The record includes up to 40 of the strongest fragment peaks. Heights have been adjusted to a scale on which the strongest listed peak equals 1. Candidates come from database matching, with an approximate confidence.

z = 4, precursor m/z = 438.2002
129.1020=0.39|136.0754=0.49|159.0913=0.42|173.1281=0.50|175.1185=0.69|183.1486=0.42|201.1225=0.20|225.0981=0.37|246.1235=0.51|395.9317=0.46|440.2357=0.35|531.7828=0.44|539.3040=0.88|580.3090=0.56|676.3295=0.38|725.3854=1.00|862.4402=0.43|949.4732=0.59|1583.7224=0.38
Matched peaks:
175.1185 y1 +R
440.2357 y3 +QH
539.3040 y4 +V
725.3854 y5 +W
862.4402 y6 +H
949.4732 y7 +S
531.7828 y8++ +L
580.3090 y9++ +P
173.1281 internal LS-CO
201.1225 internal LS
225.0981 internal SH
159.0913 imm W
Peptide: GGDGC[Carbamidomethyl]GSPLSHWVQHR
Reliability: confident
Modifications: carbamidomethylation on C5
Monoisotopic mass: 1748.7801 Da
Mass error: -4.8 ppm
Bonds covered: 8 of 15
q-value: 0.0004
Observed mass: 1748.772 Da
Order not fixed by the main ion series: G1-S7, Q14-H15

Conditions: Sample origin: Bos taurus. Sample conditions: strain: TBL20 (BL20 infected with Theileria annulata Hissar); material: extracellular vesicles from culture supernatant; treatment: Theileria annulata infection; time: 12 hours conditioning; medium: RPMI with 20% EV-depleted fetal calf serum; extract: ultracentrifugation EV pellet, tryptic digest. Digestion enzyme: trypsin. Run on Q Exactive.